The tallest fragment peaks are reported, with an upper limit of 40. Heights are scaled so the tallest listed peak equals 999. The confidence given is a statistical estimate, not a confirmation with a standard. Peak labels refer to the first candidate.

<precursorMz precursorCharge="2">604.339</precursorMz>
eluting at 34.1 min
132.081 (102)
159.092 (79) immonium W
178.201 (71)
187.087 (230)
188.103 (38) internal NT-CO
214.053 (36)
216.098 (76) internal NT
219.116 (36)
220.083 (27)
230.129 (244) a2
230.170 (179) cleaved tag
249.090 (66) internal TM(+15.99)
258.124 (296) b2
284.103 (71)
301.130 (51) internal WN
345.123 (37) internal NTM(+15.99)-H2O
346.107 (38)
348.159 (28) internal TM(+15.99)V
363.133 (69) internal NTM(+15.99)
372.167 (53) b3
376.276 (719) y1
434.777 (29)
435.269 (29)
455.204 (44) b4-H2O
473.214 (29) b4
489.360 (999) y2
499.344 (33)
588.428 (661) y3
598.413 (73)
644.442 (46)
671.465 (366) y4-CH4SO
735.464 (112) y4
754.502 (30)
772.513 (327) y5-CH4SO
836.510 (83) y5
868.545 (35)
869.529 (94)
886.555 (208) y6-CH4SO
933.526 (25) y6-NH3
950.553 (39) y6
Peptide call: AWNTM(+15.99)VLK(+229.16), 0.99
Modifications: oxidation on M5 and a TMT 6/10/11-plex tag on K8
Calculated monoisotopic mass: 1206.6634 Da
Share of listed intensity explained: 83%
Bonds covered: 6 of 7
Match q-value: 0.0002
From protein: Glycogen phosphorylase, liver form (Pygl, Q9ET01)
Location: 797-804
Species: Mus musculus
Neutral mass: 1206.663 Da

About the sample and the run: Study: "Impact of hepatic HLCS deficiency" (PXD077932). This one is from Mus musculus. The sample: run type: fraction series; material: liver; genotype: Hlcs floxed; time: 24 h fasted; tmt mix: eGFP-injected control and iCre-injected Hlcs liver knockout; fraction: 2. Proteolysis: trypsin. The instrument in this experiment was Orbitrap Fusion Lumos; ions were fragmented by HCD.